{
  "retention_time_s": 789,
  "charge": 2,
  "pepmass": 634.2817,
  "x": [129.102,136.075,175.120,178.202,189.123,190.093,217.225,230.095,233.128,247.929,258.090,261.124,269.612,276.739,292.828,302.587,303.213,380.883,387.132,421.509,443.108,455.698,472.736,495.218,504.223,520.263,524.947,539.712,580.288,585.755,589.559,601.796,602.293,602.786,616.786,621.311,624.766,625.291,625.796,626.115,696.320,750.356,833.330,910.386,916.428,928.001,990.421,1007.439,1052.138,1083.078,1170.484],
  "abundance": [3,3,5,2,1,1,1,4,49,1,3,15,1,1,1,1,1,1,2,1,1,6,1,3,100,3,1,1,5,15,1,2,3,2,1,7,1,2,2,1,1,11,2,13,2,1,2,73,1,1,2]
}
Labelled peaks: y1 (175.120), y2 (303.213), y4 (520.263), y5 (621.311), y6 (750.356), y7 (910.386), y7^2 (455.698), y8 (1007.439), y8^2 (504.223), y9^2 (585.755), b2 (261.124), y8-NH3 (990.421), y8-H2O^2 (495.218), a2 (233.128), internal PC(cam)-CO (230.095), internal PC(cam) (258.090), internal PC(cam)E (387.132), immonium Y (136.075)
Peptide candidates:
- PYPC(cam)ETC(cam)GKR: confident, 99%
Modifications: carbamidomethylation on C4 and carbamidomethylation on C7; Monoisotopic mass: 1266.5485 Da; Precursor mass error: +0.3 ppm; Matched intensity: 86%; Backbone bonds with an ion: 8 of 9; Neutral mass: 1266.549 Da; Stretches of unproven order: C7-G8

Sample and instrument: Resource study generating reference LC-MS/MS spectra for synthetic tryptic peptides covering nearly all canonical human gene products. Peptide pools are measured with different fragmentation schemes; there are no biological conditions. Sample details: run type: standard. MS/MS fragmentation: HCD. The peptides are synthetic standards.